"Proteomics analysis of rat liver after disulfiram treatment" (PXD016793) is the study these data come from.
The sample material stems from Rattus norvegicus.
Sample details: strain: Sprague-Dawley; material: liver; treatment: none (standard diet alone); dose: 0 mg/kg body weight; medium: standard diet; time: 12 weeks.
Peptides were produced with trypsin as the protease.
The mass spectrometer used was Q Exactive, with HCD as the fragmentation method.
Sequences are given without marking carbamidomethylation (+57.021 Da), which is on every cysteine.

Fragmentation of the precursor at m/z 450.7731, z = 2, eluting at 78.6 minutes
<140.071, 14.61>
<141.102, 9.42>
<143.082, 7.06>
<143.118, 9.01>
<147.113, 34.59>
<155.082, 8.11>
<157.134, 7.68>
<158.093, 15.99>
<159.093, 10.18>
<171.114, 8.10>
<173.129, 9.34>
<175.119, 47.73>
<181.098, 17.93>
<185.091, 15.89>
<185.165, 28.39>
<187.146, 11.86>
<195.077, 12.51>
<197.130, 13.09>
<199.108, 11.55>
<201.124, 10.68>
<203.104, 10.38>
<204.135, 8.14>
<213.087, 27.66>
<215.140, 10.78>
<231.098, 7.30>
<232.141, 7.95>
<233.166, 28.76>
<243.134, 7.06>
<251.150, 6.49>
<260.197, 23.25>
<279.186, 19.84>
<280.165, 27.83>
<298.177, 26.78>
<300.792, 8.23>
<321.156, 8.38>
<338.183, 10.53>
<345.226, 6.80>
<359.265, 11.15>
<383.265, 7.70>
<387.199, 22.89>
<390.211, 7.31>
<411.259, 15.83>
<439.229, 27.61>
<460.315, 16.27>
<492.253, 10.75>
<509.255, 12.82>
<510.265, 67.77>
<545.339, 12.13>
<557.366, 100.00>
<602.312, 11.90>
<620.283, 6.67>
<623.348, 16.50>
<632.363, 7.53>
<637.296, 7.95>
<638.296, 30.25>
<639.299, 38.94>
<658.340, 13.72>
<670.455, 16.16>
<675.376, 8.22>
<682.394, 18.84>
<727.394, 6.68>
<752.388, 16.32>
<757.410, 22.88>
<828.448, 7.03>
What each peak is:
* 147.113 = y1 +K
* 260.197 = y2 +L
* 359.265 = y3 +V
* 460.315 = y4 +T
* 557.366 = y5 +P
* 279.186 = y5^2+
* 670.455 = y6 +L
* 231.098 = b2 +ET
* 213.087 = b2-18
* 203.104 = a2
* 280.165 = int PTV-18
* 298.177 = int PTV
* 411.259 = int LPTV
Peptide: ETLPTVLK [99%]
Modifications: none
Calculated monoisotopic mass: 899.5328 Da
Mass error: -1.3 ppm
Bond coverage: 6 of 7
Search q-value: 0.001
Precursor neutral mass: 899.532 Da
Residues the ladder does not order: E1-T2